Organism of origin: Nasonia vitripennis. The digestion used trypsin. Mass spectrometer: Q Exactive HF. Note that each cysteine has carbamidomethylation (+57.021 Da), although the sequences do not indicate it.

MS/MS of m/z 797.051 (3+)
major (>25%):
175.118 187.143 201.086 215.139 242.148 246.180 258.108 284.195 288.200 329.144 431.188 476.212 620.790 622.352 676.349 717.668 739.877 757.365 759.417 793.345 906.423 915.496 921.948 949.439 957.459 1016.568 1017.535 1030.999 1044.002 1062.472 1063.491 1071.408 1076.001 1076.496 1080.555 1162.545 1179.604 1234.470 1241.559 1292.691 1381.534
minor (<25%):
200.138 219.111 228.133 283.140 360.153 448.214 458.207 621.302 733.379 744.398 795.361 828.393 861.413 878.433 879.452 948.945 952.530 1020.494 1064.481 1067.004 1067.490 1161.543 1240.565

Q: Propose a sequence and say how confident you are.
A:
1) GAEAFASYNGELYTGVHGGYVVK, probability 99%

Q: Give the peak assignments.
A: 246.180 (y2), 622.352 (y6), 759.417 (y7), 915.496 (y9), 1179.604 (y11), 1292.691 (y12), 739.877 (y14++), 878.433 (y16++), 921.948 (y17++), 957.459 (y18++), 1030.999 (y19++), 258.108 (b3), 329.144 (b4), 476.212 (b5), 948.945 (y18-NH3++), 458.207 (b5-H2O), 1063.491 (b21-H2O++), 448.214 (a5)

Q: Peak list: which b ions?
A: b3, b4 and b5.

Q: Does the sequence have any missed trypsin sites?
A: Zero missed sites.